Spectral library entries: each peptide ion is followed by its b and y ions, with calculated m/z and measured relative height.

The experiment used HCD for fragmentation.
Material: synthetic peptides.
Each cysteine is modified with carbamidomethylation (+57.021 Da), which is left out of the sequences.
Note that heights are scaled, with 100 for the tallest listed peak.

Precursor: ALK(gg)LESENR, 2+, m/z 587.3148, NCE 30
175.119 4 y1
185.128 7 b2
289.162 12 y2
418.204 4 y3
427.266 46 b3
495.254 60 y7^2
505.237 29 y4
540.350 8 b4
551.796 16 y8^2
634.279 57 y5
669.393 4 b5
747.363 100 y6
989.501 34 y7

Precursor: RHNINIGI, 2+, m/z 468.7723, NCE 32
132.102 11 y1
189.123 18 y2
261.151 24 b4^2
294.167 8 b2
302.207 3 y3
318.172 88 b5^2
374.714 8 b6^2
403.225 7 b7^2
408.210 15 b3
521.294 22 b4
635.337 100 b5
748.421 11 b6
805.443 16 b7

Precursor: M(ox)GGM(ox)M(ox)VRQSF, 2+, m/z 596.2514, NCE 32
166.086 57 y1
205.064 46 b2
253.118 27 y2
262.086 19 b3
381.177 9 y3
406.167 8 b7^2
409.121 12 b4
470.196 13 b8^2
513.712 14 b9^2
522.734 18 y9^2
537.278 100 y4
636.346 44 y5
783.382 47 y6
930.417 19 y7
987.439 23 y8
1044.460 33 y9

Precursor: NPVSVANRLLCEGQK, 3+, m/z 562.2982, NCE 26
147.113 3 y1
212.103 7 b2
311.171 12 b3
332.193 3 y3
398.203 2 b4
461.235 2 y4
502.271 1 y8^2
559.293 12 y9^2
594.811 64 y10^2
621.266 7 y5
644.346 25 y11^2
687.862 100 y12^2
734.350 3 y6
737.396 34 y13^2
785.922 6 y14^2